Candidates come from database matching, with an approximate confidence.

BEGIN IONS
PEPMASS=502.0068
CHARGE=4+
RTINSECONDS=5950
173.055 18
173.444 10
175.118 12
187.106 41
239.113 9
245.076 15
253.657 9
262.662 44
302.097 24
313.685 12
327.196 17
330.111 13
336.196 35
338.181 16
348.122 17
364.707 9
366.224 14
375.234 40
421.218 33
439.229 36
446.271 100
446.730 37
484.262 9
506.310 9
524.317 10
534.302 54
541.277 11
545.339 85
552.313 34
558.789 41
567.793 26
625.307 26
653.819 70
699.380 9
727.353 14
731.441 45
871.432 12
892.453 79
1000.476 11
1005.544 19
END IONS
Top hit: SLHTLFGDELC[+58.0055]K[+58.0055]VASLR
Match confidence: 75%
Measured neutral mass: 2003.998 Da
Peak identities: 173.055: int. GD, 175.118: y1+, 239.113: int. HT, 245.076: int. DE, 302.097: int. GDE, 338.181: b3+, 348.122: int. C[+58.0055]K[+58.0055], 366.224: y6++, 375.234: y3+, 421.218: b4-H2O+, 439.229: b4+, 446.271: y4+, 446.730: y7++, 524.317: a5+, 534.302: b5-H2O+, 545.339: y5+, 552.313: b5+, 558.789: y9-H2O++, 567.793: y9++, 625.307: y10++, 653.819: y11++, 699.380: b6+, 727.353: y12++, 731.441: y6+, 871.432: b8+, 892.453: y7+, 1000.476: b9+, 1005.544: y8+

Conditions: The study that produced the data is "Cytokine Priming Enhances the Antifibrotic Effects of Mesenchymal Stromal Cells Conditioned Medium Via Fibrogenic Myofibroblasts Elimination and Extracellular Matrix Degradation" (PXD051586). Sample source (organism): Homo sapiens. Experimental condition: strain: adipose-derived mesenchymal stromal cells; material: conditioned medium; treatment: none (resting); extract: proteins retained on 3 kDa filter. Proteins were cut into peptides with trypsin. Spectra from Orbitrap Fusion.